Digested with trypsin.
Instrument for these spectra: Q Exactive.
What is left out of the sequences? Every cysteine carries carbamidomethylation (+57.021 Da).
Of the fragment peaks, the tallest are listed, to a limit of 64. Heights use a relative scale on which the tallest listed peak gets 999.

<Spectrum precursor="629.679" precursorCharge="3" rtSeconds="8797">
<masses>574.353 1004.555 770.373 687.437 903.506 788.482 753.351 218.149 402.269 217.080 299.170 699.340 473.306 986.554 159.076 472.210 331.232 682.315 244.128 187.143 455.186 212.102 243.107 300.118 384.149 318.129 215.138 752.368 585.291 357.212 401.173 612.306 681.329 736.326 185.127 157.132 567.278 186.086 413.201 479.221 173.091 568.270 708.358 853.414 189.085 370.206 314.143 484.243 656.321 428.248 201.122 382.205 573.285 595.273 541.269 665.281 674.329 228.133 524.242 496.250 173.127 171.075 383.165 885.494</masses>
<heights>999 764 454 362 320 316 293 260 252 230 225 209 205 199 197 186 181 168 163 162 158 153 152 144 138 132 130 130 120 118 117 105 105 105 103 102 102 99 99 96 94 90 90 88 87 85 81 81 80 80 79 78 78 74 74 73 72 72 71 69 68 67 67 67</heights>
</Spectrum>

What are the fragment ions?
218.149 [y2], 331.232 [y3], 402.269 [y4], 473.306 [y5], 574.353 [y6], 687.437 [y7], 788.482 [y8], 903.506 [y9], 1004.555 [y10], 159.076 [b2], 401.173 [b5], 472.210 [b6], 585.291 [b7], 699.340 [b8], 770.373 [b9], 201.122 [y2-NH3], 885.494 [y9-H2O], 986.554 [y10-H2O], 212.102 [b3-H2O], 383.165 [b5-H2O], 384.149 [b5-NH3], 455.186 [b6-NH3], 567.278 [b7-H2O], 568.270 [b7-NH3], 681.329 [b8-H2O], 682.315 [b8-NH3], 752.368 [b9-H2O], 753.351 [b9-NH3], 157.132 [int. AL-CO], 173.091 [int. TA], 185.127 [int. AL], 186.086 [int. NA], 187.143 [int. IT-CO], 189.085 [int. TD-CO], 215.138 [int. IT], 217.080 [int. TD], 228.133 [int. LN], 243.107 [int. AGN], 244.128 [int. TAA], 299.170 [int. NAL], 300.118 [int. TDT-H2O], 314.143 [int. AGNA], 318.129 [int. TDT], 357.212 [int. ITAA], 370.206 [int. ALNA]

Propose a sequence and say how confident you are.
1. ASAGNALNAITDTITAALAK [0.99]

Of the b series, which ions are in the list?
b2, b5, b6, b7, b8 and b9.

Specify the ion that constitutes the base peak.
The signal at m/z 574.353 is annotated y6: the last 6 residues (TAALAK), charge 1+.

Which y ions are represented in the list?
y2, y3, y4, y5, y6, y7, y8, y9 and y10.

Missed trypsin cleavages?
No.